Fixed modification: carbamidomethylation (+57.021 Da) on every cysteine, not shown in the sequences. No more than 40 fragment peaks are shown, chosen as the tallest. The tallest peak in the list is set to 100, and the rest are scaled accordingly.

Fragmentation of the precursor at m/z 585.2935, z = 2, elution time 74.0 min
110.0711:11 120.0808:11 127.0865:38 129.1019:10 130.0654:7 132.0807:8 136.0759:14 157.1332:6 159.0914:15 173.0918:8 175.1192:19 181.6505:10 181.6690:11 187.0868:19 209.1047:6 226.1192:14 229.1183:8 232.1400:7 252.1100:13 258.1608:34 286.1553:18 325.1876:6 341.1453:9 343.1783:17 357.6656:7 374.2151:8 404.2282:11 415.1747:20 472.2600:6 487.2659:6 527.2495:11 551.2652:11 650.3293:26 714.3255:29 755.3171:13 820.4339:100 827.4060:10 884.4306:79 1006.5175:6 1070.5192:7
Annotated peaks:
Imm-Y	136.0759
Imm-W	159.0914
y1	175.1192
a2	258.1608
b2	286.1553
b3	343.1783
y6++	357.6656
y4	404.2282
y5-CH4SO	487.2659
y9-NH3++	527.2495
y5	551.2652
y6-CH4SO	650.3293
y6	714.3255
y8-CH4SO	820.4339
y7	827.4060
y8	884.4306
y9-CH4SO	1006.5175
y9	1070.5192
Peptide matches:
- VWGLYM(ox)AASR [99%]
PTMs: oxidation on M6
Share of listed intensity explained: 63%
Cleavages seen: 7 of 9
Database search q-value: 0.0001
Protein: Probable fatty acid methyltransferase Rv3720 (Rv3720, O69687)
Position in protein: 384-393
Observed mass: 1168.572 Da

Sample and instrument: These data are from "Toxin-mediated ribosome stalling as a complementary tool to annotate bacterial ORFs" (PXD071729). Material from Mycobacterium tuberculosis H37Rv was analysed. Protease: trypsin. Instrument = Orbitrap Eclipse.